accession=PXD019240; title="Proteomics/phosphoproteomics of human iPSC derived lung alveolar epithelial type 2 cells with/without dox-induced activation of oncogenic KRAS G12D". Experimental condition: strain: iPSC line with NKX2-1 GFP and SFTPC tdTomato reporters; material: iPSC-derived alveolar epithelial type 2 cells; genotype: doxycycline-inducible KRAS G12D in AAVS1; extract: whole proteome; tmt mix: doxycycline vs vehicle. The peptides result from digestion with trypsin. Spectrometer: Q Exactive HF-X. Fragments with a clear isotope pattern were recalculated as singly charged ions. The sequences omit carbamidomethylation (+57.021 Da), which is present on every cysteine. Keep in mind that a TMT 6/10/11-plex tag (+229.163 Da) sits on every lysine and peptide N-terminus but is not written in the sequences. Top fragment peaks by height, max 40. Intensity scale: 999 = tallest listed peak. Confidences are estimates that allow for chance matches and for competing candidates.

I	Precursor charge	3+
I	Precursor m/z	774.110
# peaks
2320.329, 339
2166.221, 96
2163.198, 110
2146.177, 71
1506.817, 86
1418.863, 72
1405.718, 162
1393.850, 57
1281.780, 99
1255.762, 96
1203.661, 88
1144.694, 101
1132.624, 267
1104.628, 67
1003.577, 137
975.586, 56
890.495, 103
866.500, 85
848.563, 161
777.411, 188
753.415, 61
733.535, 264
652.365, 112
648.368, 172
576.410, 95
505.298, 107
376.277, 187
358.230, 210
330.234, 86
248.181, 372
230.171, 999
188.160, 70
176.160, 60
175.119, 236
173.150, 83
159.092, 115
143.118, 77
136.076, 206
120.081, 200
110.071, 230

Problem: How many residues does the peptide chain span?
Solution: 13 residues.

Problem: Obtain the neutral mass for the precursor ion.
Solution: Evaluating 3 × (m/z − 1.00728) gives 2319.308 Da.

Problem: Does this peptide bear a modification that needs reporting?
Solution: Modifications to report: none.

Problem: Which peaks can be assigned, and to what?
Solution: 376.28 -> y1, 733.54 -> y2, 848.56 -> y3, 358.23 -> b1, 505.30 -> b2, 652.37 -> b3, 753.42 -> b4, 866.50 -> b5, 330.23 -> a1, 2320.33 -> prec, 120.08 -> F immonium, 136.08 -> Y immonium, 230.17 -> intact tag

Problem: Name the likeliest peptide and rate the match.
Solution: QFFTLYNTLDDKK [firm]

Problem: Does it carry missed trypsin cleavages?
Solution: Yes, 1; the enzyme did not cut after K12.

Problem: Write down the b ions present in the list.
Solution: b1, b2, b3, b4 and b5.

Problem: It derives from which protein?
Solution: Coiled-coil domain-containing protein 93 (CCDC93, Q567U6), residues 517 to 529.

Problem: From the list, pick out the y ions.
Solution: y1, y2 and y3.